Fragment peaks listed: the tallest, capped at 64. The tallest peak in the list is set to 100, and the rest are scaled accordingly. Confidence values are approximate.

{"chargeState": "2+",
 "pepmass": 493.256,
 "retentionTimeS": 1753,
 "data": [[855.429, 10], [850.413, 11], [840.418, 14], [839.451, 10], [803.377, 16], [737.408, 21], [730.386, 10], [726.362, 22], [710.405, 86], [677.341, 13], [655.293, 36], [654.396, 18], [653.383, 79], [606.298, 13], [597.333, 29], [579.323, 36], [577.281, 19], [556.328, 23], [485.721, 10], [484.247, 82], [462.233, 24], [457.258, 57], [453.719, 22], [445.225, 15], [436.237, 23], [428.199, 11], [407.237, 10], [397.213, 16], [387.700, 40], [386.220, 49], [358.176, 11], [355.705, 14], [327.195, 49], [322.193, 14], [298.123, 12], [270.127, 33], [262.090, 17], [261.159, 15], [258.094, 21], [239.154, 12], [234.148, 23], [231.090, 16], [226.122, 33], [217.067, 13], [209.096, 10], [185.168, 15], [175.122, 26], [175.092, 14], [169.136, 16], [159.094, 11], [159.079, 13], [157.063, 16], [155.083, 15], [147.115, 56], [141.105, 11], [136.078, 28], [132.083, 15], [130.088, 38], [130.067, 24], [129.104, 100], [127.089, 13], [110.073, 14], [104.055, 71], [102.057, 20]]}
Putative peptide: GSMGPVAPNR - almost certain, 99%
Calculated monoisotopic mass: 984.4811 Da | Intensity explained: 34% | Measured neutral mass: 984.497 Da | Termini: one end was not made by the enzyme | Stretches of unproven order: G1-M3, P8-N9
Assignments: 175.122 = y1, 386.220 = y3, 457.258 = y4, 556.328 = y5, 653.383 = y6, 327.195 = y6^2+, 710.405 = y7, 355.705 = y7^2+, 258.094 = b3-18, 484.247 = parent-18^2+, 104.055 = imm. M

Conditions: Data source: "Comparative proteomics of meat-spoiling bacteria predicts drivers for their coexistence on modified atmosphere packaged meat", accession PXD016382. Digest: trypsin. Instrument: Q Exactive HF-X, HCD.